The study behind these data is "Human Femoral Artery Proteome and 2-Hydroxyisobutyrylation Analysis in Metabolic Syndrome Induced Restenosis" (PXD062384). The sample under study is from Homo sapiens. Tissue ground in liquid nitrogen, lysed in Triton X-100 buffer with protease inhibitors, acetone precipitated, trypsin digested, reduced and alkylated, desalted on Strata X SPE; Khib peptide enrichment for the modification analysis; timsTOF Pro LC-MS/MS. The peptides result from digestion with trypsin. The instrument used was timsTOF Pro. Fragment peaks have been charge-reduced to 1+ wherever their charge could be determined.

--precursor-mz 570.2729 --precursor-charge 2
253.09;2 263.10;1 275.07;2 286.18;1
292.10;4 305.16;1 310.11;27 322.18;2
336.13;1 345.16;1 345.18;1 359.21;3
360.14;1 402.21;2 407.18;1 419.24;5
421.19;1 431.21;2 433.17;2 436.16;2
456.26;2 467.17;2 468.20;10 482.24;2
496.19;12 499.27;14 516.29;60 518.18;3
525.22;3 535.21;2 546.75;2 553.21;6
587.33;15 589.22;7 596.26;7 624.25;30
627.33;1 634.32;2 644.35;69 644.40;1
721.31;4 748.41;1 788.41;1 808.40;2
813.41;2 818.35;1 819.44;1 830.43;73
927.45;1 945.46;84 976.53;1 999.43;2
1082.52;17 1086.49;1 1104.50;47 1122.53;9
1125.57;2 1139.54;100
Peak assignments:
| m/z | ion |
|---|---|
| 322.18 | y2 |
| 419.24 | y3 |
| 516.29 | y4 |
| 587.33 | y5 |
| 644.35 | y6 |
| 830.43 | y7 |
| 945.46 | y8 |
| 1082.52 | y9 |
| 310.11 | b3 |
| 496.19 | b4 |
| 553.21 | b5 |
| 624.25 | b6 |
| 721.31 | b7 |
| 818.35 | b8 |
| 305.16 | y2-NH3 |
| 402.21 | y3-NH3 |
| 499.27 | y4-NH3 |
| 627.33 | y6-NH3 |
| 813.41 | y7-NH3 |
| 927.45 | y8-H2O |
| 292.10 | b3-H2O |
| 535.21 | b5-H2O |
| 468.20 | a4 |
| 525.22 | a5 |
| 596.26 | a6 |
| 1139.54 | parent |
| 253.09 | int HD |
Proposed peptide: GHDWGAPPFR
Assignment confidence: very strong
Mods: none | Chemical formula: C53H70N16O13 | Matched intensity: 84% | Backbone bonds with an ion: 8 of 9 | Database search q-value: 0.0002 | Protein: Sushi domain-containing protein 2 (SUSD2, Q9UGT4) | Taxon: Homo sapiens | Precursor neutral mass: 1138.531 Da | Stretches of unproven order: F9-R10